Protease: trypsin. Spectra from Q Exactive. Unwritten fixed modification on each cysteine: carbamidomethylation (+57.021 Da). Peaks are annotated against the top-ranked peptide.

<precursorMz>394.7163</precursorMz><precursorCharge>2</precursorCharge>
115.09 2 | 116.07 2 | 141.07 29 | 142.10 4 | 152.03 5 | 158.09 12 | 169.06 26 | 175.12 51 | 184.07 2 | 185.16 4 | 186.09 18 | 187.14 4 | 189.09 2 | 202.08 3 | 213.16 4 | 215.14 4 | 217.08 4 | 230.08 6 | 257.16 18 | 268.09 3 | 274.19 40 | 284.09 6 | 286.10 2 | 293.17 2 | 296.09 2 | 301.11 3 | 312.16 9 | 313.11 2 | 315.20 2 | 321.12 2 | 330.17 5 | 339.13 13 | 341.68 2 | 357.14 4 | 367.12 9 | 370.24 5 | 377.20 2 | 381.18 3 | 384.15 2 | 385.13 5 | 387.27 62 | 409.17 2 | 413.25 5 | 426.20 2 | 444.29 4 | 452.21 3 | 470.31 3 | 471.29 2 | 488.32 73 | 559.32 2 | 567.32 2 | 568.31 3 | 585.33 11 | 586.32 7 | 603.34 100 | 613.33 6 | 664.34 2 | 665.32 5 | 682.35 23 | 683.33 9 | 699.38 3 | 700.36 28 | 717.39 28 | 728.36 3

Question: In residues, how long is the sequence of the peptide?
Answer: Peptide length = 7 residues.

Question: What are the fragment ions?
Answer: y1 at 175.12 | y2 at 274.19 | y3 at 387.27 | y4 at 488.32 | y5 at 603.34 | y6 at 717.39 | b2 at 186.09 | b3 at 301.11 | y2-NH3 at 257.16 | y3-NH3 at 370.24 | y4-H2O at 470.31 | y4-NH3 at 471.29 | y5-H2O at 585.33 | y5-H2O++ at 293.17 | y6-H2O at 699.38 | y6-NH3 at 700.36 | b2-NH3 at 169.06 | b3-NH3 at 284.09 | b4-H2O at 384.15 | b4-NH3 at 385.13 | a2 at 158.09 | internal IV-CO at 185.16 | internal TI-CO at 187.14 | internal DT-CO at 189.09 | internal ND-CO at 202.08 | internal IV at 213.16 | internal TI at 215.14 | internal DT at 217.08 | internal ND at 230.08 | internal DTI-H2O at 312.16 | internal DTI at 330.17

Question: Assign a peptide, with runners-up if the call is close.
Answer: ANDTIVR
Conf.: very high, 99%

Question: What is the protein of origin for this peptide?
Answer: Titin (Ttn, A2ASS6), residues 20930 to 20936.